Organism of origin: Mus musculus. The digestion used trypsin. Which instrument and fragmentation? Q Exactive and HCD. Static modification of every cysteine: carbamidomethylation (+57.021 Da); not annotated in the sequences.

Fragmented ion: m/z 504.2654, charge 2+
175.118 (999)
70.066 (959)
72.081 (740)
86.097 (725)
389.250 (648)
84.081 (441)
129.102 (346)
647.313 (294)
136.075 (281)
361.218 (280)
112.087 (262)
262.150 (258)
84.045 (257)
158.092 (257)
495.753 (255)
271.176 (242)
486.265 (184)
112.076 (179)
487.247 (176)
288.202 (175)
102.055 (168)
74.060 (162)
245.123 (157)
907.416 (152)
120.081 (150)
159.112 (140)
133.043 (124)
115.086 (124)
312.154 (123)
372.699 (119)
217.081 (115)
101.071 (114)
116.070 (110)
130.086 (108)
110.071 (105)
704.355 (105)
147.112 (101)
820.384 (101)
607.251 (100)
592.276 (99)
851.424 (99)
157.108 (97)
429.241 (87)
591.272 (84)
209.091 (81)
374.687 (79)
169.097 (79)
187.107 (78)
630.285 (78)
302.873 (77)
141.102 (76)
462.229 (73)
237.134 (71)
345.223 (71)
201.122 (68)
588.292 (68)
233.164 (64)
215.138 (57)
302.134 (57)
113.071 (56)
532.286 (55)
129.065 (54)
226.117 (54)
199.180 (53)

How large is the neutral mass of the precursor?
1006.516 Da. Working: subtract the proton mass 1.00728 from the m/z, then multiply by 2.

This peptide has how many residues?
Number of residues: 8.

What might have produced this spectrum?
RFVEDVSR
Assignment confidence: very strong, 99%

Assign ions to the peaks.
72.08  imm V
84.05  imm E-H2O
102.06  imm E
112.09  imm R-NH3
120.08  imm F
157.11  y1-H2O
158.09  y1-NH3
175.12  y1
245.12  y2-NH3
262.15  y2
302.13  internal DVS
361.22  y3
495.75  p-NH3²⁺
532.29  b4
630.29  b5-NH3
647.31  b5
704.36  y6
851.42  y7

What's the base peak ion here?
Ion y1 is the peak at m/z 175.118: the last residue (R), charge 1+.